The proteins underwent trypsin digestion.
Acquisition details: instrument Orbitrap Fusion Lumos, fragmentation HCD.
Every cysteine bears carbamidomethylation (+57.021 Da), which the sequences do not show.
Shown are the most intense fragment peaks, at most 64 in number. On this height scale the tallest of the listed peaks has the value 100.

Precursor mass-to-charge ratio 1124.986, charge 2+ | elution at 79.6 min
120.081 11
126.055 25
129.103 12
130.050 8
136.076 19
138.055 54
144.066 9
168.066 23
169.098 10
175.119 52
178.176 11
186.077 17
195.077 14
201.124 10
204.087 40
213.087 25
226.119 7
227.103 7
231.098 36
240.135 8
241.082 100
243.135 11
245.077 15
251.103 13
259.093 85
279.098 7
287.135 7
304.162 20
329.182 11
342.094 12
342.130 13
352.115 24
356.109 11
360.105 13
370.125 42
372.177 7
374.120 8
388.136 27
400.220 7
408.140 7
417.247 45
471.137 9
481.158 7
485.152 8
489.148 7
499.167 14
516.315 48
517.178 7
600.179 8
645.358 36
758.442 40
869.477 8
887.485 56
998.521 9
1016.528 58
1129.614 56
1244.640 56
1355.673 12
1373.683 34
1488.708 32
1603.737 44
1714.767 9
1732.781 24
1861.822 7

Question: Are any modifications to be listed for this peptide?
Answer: No, nothing to report.

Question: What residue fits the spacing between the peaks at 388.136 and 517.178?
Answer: Gap 129.042: glutamate (E), residue mass 129.043.

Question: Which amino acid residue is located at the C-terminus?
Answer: R (arginine).

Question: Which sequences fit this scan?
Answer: EEEEEDDEDLEELEVLER
Confidence: 99%

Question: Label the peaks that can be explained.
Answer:
175.119,y1
304.162,y2
417.247,y3
516.315,y4
645.358,y5
758.442,y6
887.485,y7
1016.528,y8
1129.614,y9
1244.640,y10
1373.683,y11
1488.708,y12
1603.737,y13
1732.781,y14
1861.822,y15
259.093,b2
388.136,b3
517.178,b4
287.135,y2-17
400.220,y3-17
869.477,y7-18
998.521,y8-18
1355.673,y11-18
1714.767,y14-18
241.082,b2-18
370.125,b3-18
499.167,b4-18
231.098,a2
243.135,LE internal
245.077,ED internal
342.094,EDD-18 internal
356.109,EED-18 internal
360.105,EDD internal
372.177,LEE internal
374.120,EED internal
489.148,EEDD internal

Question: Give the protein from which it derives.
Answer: Reticulon-4 (Rtn4, Q99P72, Mus musculus), residues 41 to 58.

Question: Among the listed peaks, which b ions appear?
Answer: b2, b3 and b4.

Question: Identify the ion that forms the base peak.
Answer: That peak, m/z 241.082, is b2-18: the first 2 residues (EE), charge 1+ after loss of water.

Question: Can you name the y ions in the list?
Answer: y1, y2, y3, y4, y5, y6, y7, y8, y9, y10, y11, y12, y13, y14 and y15.